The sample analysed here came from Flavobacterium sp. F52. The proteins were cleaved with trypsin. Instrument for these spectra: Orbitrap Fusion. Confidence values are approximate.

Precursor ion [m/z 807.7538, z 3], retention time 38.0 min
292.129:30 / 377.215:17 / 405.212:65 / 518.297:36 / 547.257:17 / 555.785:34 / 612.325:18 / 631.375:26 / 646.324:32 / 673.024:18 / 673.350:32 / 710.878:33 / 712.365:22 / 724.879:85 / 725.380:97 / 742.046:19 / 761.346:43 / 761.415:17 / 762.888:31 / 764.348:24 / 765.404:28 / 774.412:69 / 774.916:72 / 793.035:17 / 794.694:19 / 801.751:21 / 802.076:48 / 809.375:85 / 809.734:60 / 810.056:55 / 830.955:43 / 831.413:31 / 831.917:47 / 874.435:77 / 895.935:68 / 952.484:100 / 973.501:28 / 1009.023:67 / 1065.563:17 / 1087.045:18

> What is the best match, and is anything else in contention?
GAYLIIEHTEALHVIDVNSGNR
Probability: 99%
Could also be: none in contention

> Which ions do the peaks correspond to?
- b3, 292.129
- a4, 377.215
- b4, 405.212
- b5, 518.297
- y5, 547.257
- y10++, 555.785
- y11++, 612.325
- b6, 631.375
- y6, 646.324
- y13++, 712.365
- b13++, 724.879
- b13++ 13C, 725.380
- y7, 761.346
- y14++, 762.888
- b14-H2O++, 765.404
- b14++, 774.412
- b14++ 13C, 774.916
- prec-H2O+++, 801.751
- prec-NH3+++, 802.076
- b15++, 830.955
- y15++, 831.413
- y15++ 13C, 831.917
- y8, 874.435
- y16++, 895.935
- y17++, 952.484
- y9, 973.501
- y18++, 1009.023
- y19++, 1065.563

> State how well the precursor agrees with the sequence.
Computed m/z 807.7556, giving -2.2 ppm error.